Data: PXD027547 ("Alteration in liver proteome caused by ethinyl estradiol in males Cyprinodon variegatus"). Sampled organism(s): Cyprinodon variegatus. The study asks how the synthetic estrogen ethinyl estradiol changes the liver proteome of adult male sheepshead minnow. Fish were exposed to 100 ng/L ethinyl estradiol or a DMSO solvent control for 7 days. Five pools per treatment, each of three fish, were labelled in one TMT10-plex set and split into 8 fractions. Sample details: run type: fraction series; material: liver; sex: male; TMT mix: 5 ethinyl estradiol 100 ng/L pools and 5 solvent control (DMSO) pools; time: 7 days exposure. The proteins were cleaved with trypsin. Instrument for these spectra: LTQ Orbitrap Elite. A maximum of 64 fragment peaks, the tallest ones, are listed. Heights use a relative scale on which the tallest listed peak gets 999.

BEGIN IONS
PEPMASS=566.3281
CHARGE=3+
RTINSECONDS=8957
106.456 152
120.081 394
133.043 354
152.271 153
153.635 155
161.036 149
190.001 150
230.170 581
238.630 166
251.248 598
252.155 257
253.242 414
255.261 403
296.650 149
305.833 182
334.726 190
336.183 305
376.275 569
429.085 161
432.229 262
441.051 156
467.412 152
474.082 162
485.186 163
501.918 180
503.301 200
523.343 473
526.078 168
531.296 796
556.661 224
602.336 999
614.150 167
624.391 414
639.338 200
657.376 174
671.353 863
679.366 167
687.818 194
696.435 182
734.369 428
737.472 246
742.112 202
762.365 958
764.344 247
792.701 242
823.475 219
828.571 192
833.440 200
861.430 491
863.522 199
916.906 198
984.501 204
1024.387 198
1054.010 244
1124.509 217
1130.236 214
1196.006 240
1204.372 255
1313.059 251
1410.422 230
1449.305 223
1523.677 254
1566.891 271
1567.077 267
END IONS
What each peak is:
- 376.275: y1
- 523.343: y2
- 624.391: y3
- 737.472: y4
- 432.229: b2
- 531.296: b3
- 602.336: b4
- 762.365: b5
- 861.430: b6
- 503.301: a3
- 734.369: a5
- 833.440: a6
- 120.081: immonium F
- 133.043: immonium C(cam)
- 230.170: cleaved tag
Candidates, best first:
#1 (tmt)-DSVAC(cam)VVLTFK(tmt)	99%
Mods: a TMT 6/10/11-plex tag on the N-terminus, carbamidomethylation on C5 and a TMT 6/10/11-plex tag on K11 | Molecular formula: C71[13C]8H131N15[15N]2O21S | Calculated mass: 1695.9635 Da | Share of listed intensity explained: 39% | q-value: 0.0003 | Source protein: Glucose-6-phosphate 1-dehydrogenase (A0A3Q2D628) | Position in protein: 226-236